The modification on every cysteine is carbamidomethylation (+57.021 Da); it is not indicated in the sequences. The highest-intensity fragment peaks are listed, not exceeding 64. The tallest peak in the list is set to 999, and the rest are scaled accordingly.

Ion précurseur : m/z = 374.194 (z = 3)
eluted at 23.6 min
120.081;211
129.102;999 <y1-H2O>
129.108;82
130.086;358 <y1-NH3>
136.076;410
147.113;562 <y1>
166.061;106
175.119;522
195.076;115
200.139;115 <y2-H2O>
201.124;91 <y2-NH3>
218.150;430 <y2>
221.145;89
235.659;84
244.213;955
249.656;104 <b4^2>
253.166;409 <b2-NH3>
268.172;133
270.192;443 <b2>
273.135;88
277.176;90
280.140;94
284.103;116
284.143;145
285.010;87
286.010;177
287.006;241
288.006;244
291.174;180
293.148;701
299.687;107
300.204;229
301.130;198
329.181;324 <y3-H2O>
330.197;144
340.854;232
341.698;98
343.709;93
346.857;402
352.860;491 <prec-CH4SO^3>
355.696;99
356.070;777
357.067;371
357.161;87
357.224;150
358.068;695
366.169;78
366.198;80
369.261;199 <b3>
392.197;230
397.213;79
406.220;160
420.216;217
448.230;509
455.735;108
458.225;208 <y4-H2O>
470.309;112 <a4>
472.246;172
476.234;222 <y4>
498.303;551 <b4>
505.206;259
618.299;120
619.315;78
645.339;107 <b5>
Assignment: LRVEM[Oxidation]EEAK (prob. 99%)
Modified residues: oxidation on M5
Calculated mass: 1119.5594 Da
Share of listed intensity explained: 35%
Backbone bonds with an ion: 6 of 8
From protein: Uncharacterized protein (EHI_083620, C4M946)
Position in protein: 231-239
Taxon: Entamoeba histolytica
Stretches of unproven order: L1-R2

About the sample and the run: The sample originates from Entamoeba histolytica HM-1:IMSS. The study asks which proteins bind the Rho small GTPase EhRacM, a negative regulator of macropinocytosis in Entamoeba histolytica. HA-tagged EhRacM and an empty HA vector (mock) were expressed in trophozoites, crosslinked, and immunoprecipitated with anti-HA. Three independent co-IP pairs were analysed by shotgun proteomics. Conditions of this sample: strain: HM-1:IMSS; material: trophozoites; genotype: HA-EhRacM overexpression; treatment: DSP crosslinking; medium: BIS medium; extract: anti-HA co-immunoprecipitation eluate. The proteins were cleaved with trypsin. Which instrument? Orbitrap Fusion Lumos.